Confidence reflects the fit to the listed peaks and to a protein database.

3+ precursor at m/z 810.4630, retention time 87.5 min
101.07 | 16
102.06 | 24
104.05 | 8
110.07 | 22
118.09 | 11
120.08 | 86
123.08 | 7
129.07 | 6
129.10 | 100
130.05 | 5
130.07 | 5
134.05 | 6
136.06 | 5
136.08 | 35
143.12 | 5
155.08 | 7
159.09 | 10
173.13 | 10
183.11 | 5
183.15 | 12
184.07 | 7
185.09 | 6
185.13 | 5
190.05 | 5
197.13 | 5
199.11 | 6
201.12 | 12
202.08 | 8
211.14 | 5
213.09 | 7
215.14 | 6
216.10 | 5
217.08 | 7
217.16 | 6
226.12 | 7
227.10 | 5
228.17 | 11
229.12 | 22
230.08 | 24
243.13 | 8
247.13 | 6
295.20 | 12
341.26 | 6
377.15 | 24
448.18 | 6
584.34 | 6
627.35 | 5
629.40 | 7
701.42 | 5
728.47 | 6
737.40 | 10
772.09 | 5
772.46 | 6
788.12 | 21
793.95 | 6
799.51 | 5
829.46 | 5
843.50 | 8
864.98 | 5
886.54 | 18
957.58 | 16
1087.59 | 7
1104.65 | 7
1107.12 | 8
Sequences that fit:
1. VKLIESKEAFQEALAAAGDKLVV | 90%
Molecular formula: C110H185N27O34
Calculated mass: 2428.3577 Da
Intensity explained: 29%
Bond coverage: 8 of 22
Species: Mus musculus
Precursor neutral mass: 2428.367 Da
Order not fixed by the main ion series: V1-K2, I4-A13, A17-L21
Interpreted peaks:
101.07 | 16 <Q immonium>
102.06 | 24 <E immonium>
104.05 | 8 <unknown>
110.07 | 22 <unknown>
118.09 | 11 <y1>
120.08 | 86 <F immonium>
123.08 | 7 <unknown>
129.07 | 6 <unknown>
129.10 | 100 <unknown>
130.05 | 5 <unknown>
130.07 | 5 <unknown>
134.05 | 6 <unknown>
136.06 | 5 <unknown>
136.08 | 35 <unknown>
143.12 | 5 <unknown>
155.08 | 7 <unknown>
159.09 | 10 <unknown>
173.13 | 10 <unknown>
183.11 | 5 <unknown>
183.15 | 12 <unknown>
184.07 | 7 <unknown>
185.09 | 6 <unknown>
185.13 | 5 <unknown>
190.05 | 5 <unknown>
197.13 | 5 <unknown>
199.11 | 6 <unknown>
201.12 | 12 <unknown>
202.08 | 8 <unknown>
211.14 | 5 <b2-NH3>
213.09 | 7 <unknown>
215.14 | 6 <unknown>
216.10 | 5 <unknown>
217.08 | 7 <unknown>
217.16 | 6 <y2>
226.12 | 7 <unknown>
227.10 | 5 <unknown>
228.17 | 11 <b2>
229.12 | 22 <unknown>
230.08 | 24 <unknown>
243.13 | 8 <unknown>
247.13 | 6 <unknown>
295.20 | 12 <unknown>
341.26 | 6 <b3>
377.15 | 24 <unknown>
448.18 | 6 <unknown>
584.34 | 6 <unknown>
627.35 | 5 <unknown>
629.40 | 7 <unknown>
701.42 | 5 <y7>
728.47 | 6 <unknown>
737.40 | 10 <b13++>
772.09 | 5 <unknown>
772.46 | 6 <y8>
788.12 | 21 <unknown>
793.95 | 6 <b14++>
799.51 | 5 <unknown>
829.46 | 5 <b15++>
843.50 | 8 <y9>
864.98 | 5 <b16++>
886.54 | 18 <unknown>
957.58 | 16 <unknown>
1087.59 | 7 <unknown>
1104.65 | 7 <unknown>
1107.12 | 8 <b21++>

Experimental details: Organism(s): Mus musculus. The analysis was done without digesting the sample with a protease. Fragmented using HCD.